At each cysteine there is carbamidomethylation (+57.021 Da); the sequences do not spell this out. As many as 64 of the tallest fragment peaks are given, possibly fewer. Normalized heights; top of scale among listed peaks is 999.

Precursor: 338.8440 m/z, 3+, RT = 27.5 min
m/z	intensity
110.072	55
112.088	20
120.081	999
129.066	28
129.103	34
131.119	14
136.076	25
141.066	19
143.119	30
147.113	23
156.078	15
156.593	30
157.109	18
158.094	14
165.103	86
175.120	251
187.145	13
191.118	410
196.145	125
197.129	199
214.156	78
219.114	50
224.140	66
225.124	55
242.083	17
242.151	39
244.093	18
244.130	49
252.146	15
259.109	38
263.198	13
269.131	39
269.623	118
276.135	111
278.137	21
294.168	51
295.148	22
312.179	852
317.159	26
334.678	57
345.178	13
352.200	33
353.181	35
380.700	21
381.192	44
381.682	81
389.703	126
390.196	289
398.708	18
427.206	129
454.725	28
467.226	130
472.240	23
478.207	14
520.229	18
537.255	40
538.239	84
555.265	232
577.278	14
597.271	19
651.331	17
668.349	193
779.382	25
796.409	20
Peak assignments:
- y1 +R, 175.120
- y2 +H, 312.179
- y2^2, 156.593
- y3 +D, 427.206
- y4 +Q, 555.265
- y4^2, 278.137
- y5 +L, 668.349
- y5^2, 334.678
- y6 +Q, 796.409
- y6^2, 398.708
- y7^2 +F, 472.240
- b2 +AF, 219.114
- y1-18, 157.109
- y1-17, 158.094
- y2-18, 294.168
- y4-18, 537.255
- y4-17, 538.239
- y4-18^2, 269.131
- y4-17^2, 269.623
- y6-17, 779.382
- y6-18^2, 389.703
- y6-17^2, 390.196
- a2, 191.118
- internal QL-28, 214.156
- internal QL, 242.151
- internal QD, 244.093
- internal FQ, 276.135
- Imm-H, 110.072
- Imm-R-17, 112.088
- Imm-F, 120.081
Top candidate: AFQLQDHR (very high)
Calculated mass: 1013.5043 Da | Mass error: +5.8 ppm | Explained intensity: 76% | Backbone bonds with an ion: 7 of 7 | From protein: Serine/threonine-protein phosphatase with EF-hands 1 (PPEF1, O14829) | Organism: Homo sapiens | Measured neutral mass: 1013.510 Da

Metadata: Material from Homo sapiens was analysed. The digestion used trypsin. The technique used to fragment the peptides was HCD.